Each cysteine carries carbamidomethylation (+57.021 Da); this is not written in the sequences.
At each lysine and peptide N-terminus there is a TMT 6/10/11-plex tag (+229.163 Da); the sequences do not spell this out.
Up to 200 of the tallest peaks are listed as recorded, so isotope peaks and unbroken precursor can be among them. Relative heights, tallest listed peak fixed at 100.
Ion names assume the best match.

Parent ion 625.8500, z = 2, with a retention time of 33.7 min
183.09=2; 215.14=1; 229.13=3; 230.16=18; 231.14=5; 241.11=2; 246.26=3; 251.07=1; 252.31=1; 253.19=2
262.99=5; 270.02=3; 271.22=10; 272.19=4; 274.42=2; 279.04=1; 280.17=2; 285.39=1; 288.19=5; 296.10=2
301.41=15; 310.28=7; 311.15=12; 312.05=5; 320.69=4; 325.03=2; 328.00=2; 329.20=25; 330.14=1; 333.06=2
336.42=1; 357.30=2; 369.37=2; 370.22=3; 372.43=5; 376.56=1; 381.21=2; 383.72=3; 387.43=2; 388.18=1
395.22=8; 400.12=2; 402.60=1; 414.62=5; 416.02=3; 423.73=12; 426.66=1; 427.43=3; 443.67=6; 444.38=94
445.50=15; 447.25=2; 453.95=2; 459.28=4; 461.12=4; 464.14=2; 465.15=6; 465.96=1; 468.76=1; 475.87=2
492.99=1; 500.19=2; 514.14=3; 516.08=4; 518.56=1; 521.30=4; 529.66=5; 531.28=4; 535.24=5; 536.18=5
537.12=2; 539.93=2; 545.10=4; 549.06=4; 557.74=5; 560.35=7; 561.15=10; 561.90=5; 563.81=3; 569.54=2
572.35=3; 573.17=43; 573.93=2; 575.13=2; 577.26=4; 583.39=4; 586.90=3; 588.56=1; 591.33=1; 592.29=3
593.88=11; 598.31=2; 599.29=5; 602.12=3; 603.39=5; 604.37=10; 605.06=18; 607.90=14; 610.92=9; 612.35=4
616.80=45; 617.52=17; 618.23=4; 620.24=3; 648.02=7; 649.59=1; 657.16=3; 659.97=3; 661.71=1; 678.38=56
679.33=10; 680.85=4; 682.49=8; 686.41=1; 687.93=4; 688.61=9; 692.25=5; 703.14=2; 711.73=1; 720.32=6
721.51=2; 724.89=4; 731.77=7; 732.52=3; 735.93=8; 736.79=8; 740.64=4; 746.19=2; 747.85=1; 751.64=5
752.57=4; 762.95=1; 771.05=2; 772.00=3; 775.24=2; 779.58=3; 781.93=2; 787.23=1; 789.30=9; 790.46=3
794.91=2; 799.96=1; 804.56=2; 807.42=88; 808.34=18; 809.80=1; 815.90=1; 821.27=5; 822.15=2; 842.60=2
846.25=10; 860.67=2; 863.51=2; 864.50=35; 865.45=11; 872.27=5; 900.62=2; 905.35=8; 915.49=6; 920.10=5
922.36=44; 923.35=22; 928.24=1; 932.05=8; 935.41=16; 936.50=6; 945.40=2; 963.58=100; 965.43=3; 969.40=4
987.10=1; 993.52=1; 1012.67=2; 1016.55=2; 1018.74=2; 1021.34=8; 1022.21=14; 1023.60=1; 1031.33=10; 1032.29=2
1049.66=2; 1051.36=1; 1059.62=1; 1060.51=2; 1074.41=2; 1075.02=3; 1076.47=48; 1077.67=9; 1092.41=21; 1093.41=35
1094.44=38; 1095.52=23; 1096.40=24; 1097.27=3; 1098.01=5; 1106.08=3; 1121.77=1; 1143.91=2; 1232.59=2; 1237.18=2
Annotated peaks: y2-NH3 (271.22); y2 (288.19); a1 (301.41); b1 (329.20); y4 (444.38); y4 13C (445.50); y5 (531.28); b3 (573.17); precursor-H2O++ (616.80); y6 (678.38); y6 13C (679.33); b4 (720.32); b4 13C (721.51); b5-H2O or y7-H2O (789.30); y7 (807.42); y7 13C (808.34); b6 (864.50); b6 13C (865.45); y8 (922.36); y8 13C (923.35); b7 (963.58); b8 (1076.47); b8 13C (1077.67)
Possible identities:
  VDEFSGVLR (prob. 0.99)
Modified residues: only the fixed ones
Formula: C53[13C]4H92N13[15N]O17
Monoisotopic mass: 1249.6869 Da
Explained intensity: 47%
Cleavages seen: 8 of 8
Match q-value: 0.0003
Protein match: Sacsin (SACS, Q9NZJ4)
Position in protein: 2085-2093
Measured neutral mass: 1249.685 Da
Order not shown by the fragments: none

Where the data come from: The sample is from Homo sapiens. Conditions of this sample: material: cells (streptavidin-enriched proximity-labeled proteins); genotype: doxycycline-inducible AT1R-APEX overexpression; extract: biotin-streptavidin enrichment; method: TMT multiplexed labeling, Orbitrap. Protease used: trypsin. Precursor fragmentation: CID. Low-resolution MS/MS; allow 0.5 m/z on fragment masses.